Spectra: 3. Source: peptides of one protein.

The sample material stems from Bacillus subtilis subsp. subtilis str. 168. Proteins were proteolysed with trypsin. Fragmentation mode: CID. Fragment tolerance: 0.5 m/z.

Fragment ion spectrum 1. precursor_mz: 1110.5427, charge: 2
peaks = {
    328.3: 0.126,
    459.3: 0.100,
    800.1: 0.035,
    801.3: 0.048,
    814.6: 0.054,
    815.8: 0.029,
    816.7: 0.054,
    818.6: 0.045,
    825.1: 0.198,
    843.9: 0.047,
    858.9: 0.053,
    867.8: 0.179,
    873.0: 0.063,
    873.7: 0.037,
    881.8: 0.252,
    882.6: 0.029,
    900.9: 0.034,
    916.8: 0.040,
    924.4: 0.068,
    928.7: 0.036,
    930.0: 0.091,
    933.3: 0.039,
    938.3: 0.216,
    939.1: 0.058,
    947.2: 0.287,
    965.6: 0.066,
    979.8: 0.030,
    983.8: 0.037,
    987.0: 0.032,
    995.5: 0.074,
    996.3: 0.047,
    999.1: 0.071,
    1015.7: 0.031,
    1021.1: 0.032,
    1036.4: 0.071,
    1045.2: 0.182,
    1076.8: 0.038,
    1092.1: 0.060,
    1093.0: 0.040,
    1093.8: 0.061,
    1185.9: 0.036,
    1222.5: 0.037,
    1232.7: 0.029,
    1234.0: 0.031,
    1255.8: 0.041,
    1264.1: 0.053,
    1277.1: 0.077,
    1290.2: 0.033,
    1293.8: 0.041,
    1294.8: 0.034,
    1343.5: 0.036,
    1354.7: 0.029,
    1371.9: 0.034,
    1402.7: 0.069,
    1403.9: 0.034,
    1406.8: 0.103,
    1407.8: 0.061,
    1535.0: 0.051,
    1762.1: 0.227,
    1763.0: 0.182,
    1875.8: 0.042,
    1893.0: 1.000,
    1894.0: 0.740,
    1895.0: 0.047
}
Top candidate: TGNDAMEVFEQALKNIMPVL - confident
Fragment assignments: b17 (1893.0) | b17 iso1 (1894.0) | b17^2+ (947.2) | y15^2+ or b16^2+ (881.8) | y15 (1762.1) | b15^2+ (825.1) | b19^2+ (1045.2) | y15 iso1 (1763.0) | y3 (328.3) | b13 (1406.8) | b5 or y4 (459.3) | b9 (965.6) | b13 iso1 (1407.8) | y7 (814.6) | b14 (1535.0) | b8-NH3 (801.3) | y11 (1255.8) | b11 (1222.5) | y7 iso1 (815.8)

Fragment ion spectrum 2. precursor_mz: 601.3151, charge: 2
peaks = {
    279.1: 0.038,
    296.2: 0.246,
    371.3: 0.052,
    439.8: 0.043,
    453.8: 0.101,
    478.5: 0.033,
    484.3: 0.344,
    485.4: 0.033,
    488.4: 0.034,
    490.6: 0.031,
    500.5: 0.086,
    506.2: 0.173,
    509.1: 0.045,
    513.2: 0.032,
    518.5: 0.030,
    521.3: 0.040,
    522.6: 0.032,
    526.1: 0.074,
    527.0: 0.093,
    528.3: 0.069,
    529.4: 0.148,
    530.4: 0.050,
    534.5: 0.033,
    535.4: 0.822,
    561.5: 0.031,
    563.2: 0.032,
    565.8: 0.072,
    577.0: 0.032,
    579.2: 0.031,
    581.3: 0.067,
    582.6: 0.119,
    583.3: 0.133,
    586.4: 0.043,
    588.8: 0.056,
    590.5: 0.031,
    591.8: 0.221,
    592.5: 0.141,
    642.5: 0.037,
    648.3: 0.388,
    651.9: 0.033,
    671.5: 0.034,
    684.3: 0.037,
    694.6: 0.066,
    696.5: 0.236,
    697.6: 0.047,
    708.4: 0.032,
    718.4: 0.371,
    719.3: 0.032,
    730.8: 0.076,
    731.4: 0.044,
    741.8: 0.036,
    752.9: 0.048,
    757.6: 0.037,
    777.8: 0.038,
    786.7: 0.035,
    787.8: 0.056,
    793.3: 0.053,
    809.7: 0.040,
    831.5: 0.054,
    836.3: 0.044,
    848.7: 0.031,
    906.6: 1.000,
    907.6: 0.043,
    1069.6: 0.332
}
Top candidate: RDVLPDPIYN - confident
Fragment assignments: b8 (906.6) | b9^2+ (535.4) | y6 (718.4) | b4 (484.3) | b9 (1069.6) | y2 (296.2) | b6 (696.5) | y4 (506.2) | p-H2O^2+ (592.5) | b8^2+ (453.8) | y7 (831.5) | b3 (371.3) | b6 iso1 (697.6) | b8 iso1 (907.6) | y2-NH3 (279.1) | y4-H2O (488.4) | b4 iso1 (485.4) | y6 iso1 (719.3)

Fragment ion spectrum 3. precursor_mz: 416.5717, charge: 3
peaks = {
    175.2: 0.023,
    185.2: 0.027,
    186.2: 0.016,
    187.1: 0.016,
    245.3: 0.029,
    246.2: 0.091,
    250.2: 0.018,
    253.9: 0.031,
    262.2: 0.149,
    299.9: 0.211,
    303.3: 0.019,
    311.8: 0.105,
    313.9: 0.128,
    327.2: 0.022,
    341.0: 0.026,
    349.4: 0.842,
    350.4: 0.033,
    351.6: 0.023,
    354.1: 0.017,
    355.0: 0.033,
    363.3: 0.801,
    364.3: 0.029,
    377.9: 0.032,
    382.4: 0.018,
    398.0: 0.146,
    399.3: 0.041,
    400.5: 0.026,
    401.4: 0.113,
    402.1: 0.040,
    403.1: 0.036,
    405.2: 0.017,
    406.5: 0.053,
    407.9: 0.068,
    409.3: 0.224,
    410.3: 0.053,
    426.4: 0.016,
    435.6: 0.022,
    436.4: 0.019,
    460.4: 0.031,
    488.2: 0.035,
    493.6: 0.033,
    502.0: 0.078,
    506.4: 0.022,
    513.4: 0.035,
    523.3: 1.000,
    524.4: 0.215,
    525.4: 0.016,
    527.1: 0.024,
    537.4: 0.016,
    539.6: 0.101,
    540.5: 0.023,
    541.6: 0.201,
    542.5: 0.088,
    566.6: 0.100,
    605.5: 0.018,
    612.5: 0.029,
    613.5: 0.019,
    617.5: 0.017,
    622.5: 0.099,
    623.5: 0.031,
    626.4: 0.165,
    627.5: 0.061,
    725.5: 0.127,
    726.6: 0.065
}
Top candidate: GLRWLVNYAR - confident
Fragment assignments: y4 (523.3) | b6^2+ (363.3) | y3 (409.3) | y4 iso1 (524.4) | b5 (626.4) | y4^2+ (262.2) | b5^2+ (313.9) | b6 (725.5) | y5^2+ (311.8) | y8^2+ (539.6) | y5 (622.5) | y2 (246.2) | b8^2+ (502.0) | b6 iso1 (726.6) | b5 iso1 (627.5) | y3 iso1 (410.3) | b4 (513.4) | y5 iso1 (623.5) | y1 (175.2)

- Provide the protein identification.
  Small ribosomal subunit protein uS7 (rpsG, P21469).

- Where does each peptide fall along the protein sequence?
  RDVLPDPIYN (10-19), TGNDAMEVFEQALKNIMPVL (54-73), GLRWLVNYAR (100-109).

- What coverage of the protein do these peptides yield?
  26% of the protein: 40 of 156 residues.